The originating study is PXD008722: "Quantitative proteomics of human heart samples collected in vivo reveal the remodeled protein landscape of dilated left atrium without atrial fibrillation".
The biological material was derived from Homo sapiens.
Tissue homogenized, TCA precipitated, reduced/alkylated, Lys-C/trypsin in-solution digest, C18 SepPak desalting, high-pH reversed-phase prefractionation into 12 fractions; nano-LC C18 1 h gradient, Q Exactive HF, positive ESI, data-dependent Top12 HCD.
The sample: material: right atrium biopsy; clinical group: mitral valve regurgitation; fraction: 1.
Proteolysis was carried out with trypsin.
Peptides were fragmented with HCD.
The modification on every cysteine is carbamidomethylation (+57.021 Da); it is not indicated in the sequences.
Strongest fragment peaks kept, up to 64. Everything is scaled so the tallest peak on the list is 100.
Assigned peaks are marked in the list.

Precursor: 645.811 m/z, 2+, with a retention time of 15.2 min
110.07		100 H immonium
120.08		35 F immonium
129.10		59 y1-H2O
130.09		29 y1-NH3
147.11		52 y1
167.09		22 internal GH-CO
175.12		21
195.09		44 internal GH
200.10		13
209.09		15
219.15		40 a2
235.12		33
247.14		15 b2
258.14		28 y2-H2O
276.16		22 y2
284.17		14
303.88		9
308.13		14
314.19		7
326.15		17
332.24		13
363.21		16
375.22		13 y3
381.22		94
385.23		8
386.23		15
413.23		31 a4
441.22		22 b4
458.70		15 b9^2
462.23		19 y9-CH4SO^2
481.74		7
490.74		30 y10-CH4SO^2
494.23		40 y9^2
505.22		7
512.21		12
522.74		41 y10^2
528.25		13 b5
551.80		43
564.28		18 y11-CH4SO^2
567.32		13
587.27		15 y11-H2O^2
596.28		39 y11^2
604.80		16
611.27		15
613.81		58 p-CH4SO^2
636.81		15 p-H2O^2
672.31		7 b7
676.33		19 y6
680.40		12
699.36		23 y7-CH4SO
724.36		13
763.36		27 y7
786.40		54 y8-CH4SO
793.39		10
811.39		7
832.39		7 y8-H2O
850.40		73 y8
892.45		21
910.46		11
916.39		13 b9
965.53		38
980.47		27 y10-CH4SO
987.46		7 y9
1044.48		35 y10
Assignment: VFGHSSGPM[Oxidation]VEK (very strong, 99%)
PTMs: oxidation on M9
Chemical formula: C56H87N15O18S
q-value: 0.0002
Source protein: FUN14 domain-containing protein 1 (FUNDC1, Q8IVP5)
Position in protein: 36-47
Order taken from the database: P8-M9
Looks chimeric with: TSHGEVISVPHK, 2+, precursor 645.84. Ions: 284.17 = y2; 326.15 = b3; 381.22 = y3; 512.21 = b5; 567.32 = y5; 611.27 = b6; 680.40 = y6; 724.36 = b7; 811.39 = b8; 910.46 = b9; 965.53 = y9